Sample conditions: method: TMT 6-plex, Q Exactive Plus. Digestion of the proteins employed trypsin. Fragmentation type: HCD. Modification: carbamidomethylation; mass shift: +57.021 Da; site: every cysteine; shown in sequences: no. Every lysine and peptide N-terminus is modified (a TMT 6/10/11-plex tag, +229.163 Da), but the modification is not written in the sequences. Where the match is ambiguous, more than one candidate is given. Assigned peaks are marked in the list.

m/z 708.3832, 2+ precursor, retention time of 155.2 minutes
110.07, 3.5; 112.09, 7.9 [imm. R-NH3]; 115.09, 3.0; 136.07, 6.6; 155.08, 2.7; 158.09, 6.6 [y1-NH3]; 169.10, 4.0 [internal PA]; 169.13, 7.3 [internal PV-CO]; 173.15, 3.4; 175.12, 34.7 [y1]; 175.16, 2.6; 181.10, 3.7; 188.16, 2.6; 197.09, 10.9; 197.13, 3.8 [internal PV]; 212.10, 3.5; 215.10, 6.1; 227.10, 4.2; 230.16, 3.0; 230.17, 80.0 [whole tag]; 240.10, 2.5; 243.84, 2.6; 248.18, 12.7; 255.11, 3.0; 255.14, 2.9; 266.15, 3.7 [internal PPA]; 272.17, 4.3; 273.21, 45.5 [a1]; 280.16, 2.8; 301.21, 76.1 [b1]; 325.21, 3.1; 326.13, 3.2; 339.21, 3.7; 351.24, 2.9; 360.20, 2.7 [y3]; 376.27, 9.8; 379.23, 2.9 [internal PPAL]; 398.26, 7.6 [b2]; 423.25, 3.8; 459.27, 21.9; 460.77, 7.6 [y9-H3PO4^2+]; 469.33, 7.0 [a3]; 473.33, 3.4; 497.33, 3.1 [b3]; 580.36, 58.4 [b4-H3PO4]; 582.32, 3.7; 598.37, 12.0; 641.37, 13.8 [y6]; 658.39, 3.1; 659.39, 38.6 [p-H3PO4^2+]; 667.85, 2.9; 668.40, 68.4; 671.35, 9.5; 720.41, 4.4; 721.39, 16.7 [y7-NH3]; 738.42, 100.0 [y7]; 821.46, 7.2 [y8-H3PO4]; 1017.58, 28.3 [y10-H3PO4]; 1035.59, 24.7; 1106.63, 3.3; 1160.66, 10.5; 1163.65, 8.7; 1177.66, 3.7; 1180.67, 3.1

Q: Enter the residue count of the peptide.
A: It has 11 residues.

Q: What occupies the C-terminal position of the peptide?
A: R (arginine).

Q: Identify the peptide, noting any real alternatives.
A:
- APVT(ph)PPALANR (confidence 99%)

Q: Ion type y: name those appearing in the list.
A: y1, y3, y6 and y7.

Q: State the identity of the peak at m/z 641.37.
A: At m/z 641.37 the ion is y6, which denotes the last 6 residues (PALANR), charge 1+.

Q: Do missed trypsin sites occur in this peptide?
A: No missed cleavages.